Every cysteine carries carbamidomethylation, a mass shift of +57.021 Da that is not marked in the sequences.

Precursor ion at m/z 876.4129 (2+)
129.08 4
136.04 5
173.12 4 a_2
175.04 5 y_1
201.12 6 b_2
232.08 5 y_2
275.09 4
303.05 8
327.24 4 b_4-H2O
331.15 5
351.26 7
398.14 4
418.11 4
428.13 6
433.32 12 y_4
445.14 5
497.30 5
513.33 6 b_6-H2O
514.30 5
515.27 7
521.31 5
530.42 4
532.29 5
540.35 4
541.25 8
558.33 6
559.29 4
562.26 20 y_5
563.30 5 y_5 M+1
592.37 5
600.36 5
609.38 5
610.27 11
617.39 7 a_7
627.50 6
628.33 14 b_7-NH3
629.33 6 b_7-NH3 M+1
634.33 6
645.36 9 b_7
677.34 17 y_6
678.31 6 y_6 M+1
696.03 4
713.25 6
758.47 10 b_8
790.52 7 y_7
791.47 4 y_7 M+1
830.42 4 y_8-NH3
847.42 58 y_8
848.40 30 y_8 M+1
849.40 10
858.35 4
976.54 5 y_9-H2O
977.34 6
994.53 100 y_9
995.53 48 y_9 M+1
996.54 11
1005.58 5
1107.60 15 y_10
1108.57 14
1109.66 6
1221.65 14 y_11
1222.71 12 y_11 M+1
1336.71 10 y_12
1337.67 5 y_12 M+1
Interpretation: ISSGADNIFGLDENSGR, near certain, 99%
Modified residues: none | Protein match: Uncharacterized protein (A0A913X7I8) | Observed mass: 1750.811 Da

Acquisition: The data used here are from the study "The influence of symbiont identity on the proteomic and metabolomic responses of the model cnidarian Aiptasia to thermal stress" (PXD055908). The sample was obtained from Exaiptasia diaphana. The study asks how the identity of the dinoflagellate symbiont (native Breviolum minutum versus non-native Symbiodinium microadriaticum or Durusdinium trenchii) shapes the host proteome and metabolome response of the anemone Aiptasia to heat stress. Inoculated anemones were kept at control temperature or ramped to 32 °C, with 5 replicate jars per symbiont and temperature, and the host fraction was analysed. Sample conditions: material: host tissue fraction (symbionts removed). Proteolysis was carried out with trypsin. How were the spectra acquired? On Orbitrap Fusion Lumos, using HCD. The fragment scans are low resolution (about ±0.5 m/z).